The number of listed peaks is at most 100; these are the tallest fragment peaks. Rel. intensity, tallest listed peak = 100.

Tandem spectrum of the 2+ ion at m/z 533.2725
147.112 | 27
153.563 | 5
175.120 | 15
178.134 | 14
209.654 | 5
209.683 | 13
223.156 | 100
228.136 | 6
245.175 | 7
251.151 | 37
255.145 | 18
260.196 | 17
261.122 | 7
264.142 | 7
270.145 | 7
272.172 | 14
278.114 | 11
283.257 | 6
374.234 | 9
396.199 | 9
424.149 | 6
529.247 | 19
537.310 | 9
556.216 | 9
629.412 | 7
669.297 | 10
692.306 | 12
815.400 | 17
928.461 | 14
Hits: {"HIYDYNLK": "99%"}
PTMs: none; Intensity explained: 66%; Protein: Actin-related protein T3 (ACTRT3, Q9BYD9); Position in protein: 87-94; Species: Homo sapiens; Neutral mass: 1064.530 Da
Interpreted peaks: 147.112 y1 | 260.196 y2 | 374.234 y3 | 537.310 y4 | 815.400 y6 | 928.461 y7 | 251.151 b2 | 529.247 b4 | 692.306 b5 | 396.199 b3-H2O | 223.156 a2 | 228.136 internal NL | 278.114 internal YN

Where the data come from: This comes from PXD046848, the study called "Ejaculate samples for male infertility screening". Taxon: Homo sapiens. The study compares the proteome of whole ejaculate with the proteomes of seminal plasma and spermatozoa separated from the same ejaculate. The aim is to judge whether ejaculate can serve as a simple specimen for protein markers of male fertility. Semen came from three healthy normozoospermic fertile donors; each fraction was measured by label-free shotgun proteomics with technical replicate injections. Sample details: material: spermatozoa; clinical group: healthy normozoospermic fertile. The enzyme used for digestion was trypsin. Instrument = Q Exactive HF.